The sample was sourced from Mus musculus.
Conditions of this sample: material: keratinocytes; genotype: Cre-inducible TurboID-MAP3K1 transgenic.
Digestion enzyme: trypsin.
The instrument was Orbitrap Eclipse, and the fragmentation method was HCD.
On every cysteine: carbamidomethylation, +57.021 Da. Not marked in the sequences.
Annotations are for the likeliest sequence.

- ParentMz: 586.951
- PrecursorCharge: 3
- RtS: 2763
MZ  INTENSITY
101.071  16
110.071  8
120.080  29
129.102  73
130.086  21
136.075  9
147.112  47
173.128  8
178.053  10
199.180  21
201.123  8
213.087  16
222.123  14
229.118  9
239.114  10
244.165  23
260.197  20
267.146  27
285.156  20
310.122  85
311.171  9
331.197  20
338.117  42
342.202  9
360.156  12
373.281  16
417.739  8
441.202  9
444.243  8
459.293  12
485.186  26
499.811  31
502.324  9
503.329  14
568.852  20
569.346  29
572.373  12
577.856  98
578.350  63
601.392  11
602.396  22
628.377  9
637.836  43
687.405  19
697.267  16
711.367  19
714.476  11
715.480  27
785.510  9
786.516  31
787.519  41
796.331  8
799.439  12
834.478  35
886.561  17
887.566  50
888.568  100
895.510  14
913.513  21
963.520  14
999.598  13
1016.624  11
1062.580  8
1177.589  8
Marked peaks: 147.112 y1, 244.165 y2, 331.197 y3, 459.293 y4, 572.373 y5, 687.405 y6, 834.478 y7, 417.739 y7^2, 963.520 y8, 1062.580 y9, 637.836 y11^2, 711.367 y12^2, 338.117 b2, 485.186 b3, 697.267 b5, 796.331 b6, 129.102 y1-18, 130.086 y1-17, 310.122 a2, 360.156 internal-FPD, 444.243 internal-DIKS, 120.080 imm(F), 136.075 imm(Y)
ID: [+43.0058]-MYFPDVEFDIKSPK, 85%
Calculated mass: 1757.8335 Da; Intensity explained: 40%; Bonds covered: 11 of 13; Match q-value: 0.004; Taxon: Mus musculus; Order not fixed by the main ion series: M1-Y2, P4-D5